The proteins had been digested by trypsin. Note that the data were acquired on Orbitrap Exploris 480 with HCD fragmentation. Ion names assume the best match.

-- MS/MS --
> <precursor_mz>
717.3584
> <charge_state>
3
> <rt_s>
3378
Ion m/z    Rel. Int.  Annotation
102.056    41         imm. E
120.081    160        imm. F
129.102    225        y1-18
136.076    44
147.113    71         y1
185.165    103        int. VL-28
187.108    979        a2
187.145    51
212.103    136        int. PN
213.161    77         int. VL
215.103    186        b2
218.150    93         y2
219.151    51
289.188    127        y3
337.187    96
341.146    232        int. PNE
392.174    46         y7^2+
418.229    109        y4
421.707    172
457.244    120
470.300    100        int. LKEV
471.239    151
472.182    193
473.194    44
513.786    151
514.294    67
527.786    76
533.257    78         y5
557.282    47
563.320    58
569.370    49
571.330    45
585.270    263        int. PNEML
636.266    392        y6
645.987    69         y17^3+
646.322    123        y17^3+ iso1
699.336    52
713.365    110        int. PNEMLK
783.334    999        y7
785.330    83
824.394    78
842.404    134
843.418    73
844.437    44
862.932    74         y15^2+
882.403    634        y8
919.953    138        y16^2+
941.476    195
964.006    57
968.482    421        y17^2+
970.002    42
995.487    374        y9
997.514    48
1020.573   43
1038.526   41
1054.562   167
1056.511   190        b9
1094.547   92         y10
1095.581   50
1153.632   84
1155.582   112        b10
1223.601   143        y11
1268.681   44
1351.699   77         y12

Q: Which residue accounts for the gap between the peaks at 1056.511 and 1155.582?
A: Gap 99.071: valine (V), residue mass 99.068.

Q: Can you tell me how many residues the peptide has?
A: Residues: 19.

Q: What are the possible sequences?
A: DVPNEMLKEVLVFCDEAAK (confidence 99%)